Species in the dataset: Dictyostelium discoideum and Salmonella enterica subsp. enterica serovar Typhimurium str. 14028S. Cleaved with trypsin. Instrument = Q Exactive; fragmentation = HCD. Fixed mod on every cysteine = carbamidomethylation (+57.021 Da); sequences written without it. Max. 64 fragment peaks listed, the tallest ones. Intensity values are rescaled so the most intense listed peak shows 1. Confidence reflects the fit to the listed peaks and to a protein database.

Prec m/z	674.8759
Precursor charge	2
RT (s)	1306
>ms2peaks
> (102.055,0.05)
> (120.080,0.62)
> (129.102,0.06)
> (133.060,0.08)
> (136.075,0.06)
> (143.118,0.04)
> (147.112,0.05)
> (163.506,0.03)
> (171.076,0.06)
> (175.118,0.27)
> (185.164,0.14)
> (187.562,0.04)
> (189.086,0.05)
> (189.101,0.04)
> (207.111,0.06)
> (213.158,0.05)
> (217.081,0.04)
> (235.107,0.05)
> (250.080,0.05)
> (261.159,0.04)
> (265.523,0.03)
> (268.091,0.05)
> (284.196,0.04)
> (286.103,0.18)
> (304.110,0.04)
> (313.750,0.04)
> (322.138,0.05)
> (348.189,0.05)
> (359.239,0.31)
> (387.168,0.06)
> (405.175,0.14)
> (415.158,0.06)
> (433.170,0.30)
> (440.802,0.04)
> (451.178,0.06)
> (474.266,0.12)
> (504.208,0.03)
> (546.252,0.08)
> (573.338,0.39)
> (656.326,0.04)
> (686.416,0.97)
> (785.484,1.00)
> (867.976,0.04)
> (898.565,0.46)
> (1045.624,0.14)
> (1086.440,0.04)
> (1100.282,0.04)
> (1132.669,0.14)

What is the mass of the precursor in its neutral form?
With 1.00728 as the proton mass, (m/z − 1.00728) × 2 = 1347.737 Da.

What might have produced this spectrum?
ESSFLVIVDALR [99%]

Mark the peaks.
102.055 is a1, 120.080 is immonium F, 175.118 is y1, 185.164 is int. LV-CO, 189.086 is a2, 207.111 is int. SF-CO, 213.158 is int. LV, 217.081 is b2, 235.107 is int. SF, 261.159 is int. FL, 286.103 is b3-H2O, 304.110 is b3, 322.138 is int. SSF, 348.189 is int. SFL, 359.239 is y3, 433.170 is b4-H2O, 451.178 is b4, 474.266 is y4, 546.252 is b5-H2O, 573.338 is y5, 686.416 is y6, 785.484 is y7, 898.565 is y8, 1045.624 is y9, 1132.669 is y10

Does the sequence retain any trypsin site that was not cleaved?
Missed sites: 0.

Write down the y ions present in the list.
y1, y3, y4, y5, y6, y7, y8, y9 and y10.

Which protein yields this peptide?
Transmembrane protein (DDB_G0284805, Q54P42, Dictyostelium discoideum), residues 67 to 78.

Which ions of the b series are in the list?
b2, b3 and b4.